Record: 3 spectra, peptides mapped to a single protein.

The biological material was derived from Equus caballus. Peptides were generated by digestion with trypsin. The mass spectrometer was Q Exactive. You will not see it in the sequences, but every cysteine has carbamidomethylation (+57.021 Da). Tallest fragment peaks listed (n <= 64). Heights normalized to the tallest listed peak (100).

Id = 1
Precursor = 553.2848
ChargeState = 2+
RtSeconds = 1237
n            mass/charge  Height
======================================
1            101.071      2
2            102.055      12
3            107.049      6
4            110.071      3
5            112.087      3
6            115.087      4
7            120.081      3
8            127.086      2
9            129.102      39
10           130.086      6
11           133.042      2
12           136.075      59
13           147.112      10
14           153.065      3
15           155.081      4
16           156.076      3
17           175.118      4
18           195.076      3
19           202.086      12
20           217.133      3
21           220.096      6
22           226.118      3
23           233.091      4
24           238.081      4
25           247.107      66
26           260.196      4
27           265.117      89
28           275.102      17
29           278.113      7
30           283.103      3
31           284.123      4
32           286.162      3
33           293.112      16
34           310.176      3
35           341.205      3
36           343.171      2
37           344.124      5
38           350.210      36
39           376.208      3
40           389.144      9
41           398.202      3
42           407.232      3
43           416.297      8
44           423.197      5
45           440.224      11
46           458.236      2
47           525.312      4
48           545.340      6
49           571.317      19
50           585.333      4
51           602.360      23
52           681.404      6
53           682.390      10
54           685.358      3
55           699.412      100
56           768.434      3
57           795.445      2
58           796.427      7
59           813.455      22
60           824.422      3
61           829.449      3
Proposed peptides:
1. EYNPGERIK (near certain, 99%)
Labelled peaks: 102.055 a1, 112.087 imm. R-NH3, 127.086 int(PG-CO), 129.102 y1-H2O, 130.086 y1-NH3, 136.075 imm. Y, 147.112 y1, 155.081 int(PG), 260.196 y2, 265.117 a2, 275.102 b2-H2O, 278.113 int(YN), 284.123 int(PGE), 293.112 b2, 341.205 y6-H2O 2+, 343.171 int(GER), 350.210 y6 2+, 389.144 b3-H2O, 407.232 y7 2+, 416.297 y3, 440.224 int(PGER), 545.340 y4, 585.333 y5-NH3, 602.360 y5, 681.404 y6-H2O, 682.390 y6-NH3, 699.412 y6, 795.445 y7-H2O, 796.427 y7-NH3, 813.455 y7

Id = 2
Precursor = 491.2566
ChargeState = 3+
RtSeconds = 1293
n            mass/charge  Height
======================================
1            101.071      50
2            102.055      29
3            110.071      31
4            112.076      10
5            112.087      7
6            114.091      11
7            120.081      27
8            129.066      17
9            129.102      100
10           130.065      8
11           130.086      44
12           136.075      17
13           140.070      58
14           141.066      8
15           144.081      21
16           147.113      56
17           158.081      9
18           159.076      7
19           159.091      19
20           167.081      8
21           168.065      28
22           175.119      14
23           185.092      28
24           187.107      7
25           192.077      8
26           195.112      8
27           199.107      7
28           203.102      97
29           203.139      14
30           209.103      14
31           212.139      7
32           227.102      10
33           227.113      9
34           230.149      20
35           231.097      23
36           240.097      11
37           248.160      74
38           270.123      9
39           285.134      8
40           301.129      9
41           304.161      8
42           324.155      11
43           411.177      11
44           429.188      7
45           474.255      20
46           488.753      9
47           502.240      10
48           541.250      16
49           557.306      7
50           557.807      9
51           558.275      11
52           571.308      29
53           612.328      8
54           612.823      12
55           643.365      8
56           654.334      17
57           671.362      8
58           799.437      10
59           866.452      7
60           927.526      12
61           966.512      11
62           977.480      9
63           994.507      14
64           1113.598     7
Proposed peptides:
1. TEQWSRLPPETK (near certain, 99%)
Labelled peaks: 101.071 imm. Q, 102.055 imm. E, 112.087 imm. R-NH3, 129.102 y1-H2O, 130.086 y1-NH3, 147.113 y1, 159.091 imm. W, 203.102 a2, 230.149 y2-H2O, 231.097 b2, 248.160 y2, 324.155 int(PPE), 474.255 y4, 557.306 y9 2+, 557.807 y9 2+ 13C, 558.275 int(QWSR), 571.308 y5, 612.328 y10-H2O 2+, 612.823 y10-NH3 2+, 927.526 y8, 1113.598 y9

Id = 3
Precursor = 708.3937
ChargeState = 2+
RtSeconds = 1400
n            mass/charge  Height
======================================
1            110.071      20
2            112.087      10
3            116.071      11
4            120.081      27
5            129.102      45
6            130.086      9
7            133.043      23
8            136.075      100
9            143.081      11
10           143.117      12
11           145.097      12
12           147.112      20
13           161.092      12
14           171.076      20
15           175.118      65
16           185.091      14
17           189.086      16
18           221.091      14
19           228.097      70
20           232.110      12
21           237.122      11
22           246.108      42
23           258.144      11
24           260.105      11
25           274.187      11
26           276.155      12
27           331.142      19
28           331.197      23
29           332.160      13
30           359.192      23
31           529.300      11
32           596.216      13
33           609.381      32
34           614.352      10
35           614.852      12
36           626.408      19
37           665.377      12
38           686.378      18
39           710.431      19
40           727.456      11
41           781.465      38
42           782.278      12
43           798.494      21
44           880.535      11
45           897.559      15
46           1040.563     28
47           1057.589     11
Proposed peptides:
1. STGLCVATPVRVR (near certain, 99%)
Labelled peaks: 112.087 imm. R-NH3, 133.043 imm. C(cam), 161.092 a2, 171.076 b2-H2O, 175.118 y1, 189.086 b2, 228.097 b3-H2O, 232.110 int(CV-CO), 246.108 b3, 260.105 int(CV), 274.187 y2, 331.142 int(GLC), 331.197 a4, 359.192 b4, 529.300 y9 2+, 609.381 y5-NH3, 614.352 y11 2+, 614.852 y11 2+ 13C, 626.408 y5, 710.431 y6-NH3, 727.456 y6, 781.465 y7-NH3, 798.494 y7, 880.535 y8-NH3, 897.559 y8, 1040.563 y9-NH3, 1057.589 y9

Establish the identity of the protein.
C4a anaphylatoxin (LOC100059239, A0A9L0R7H5).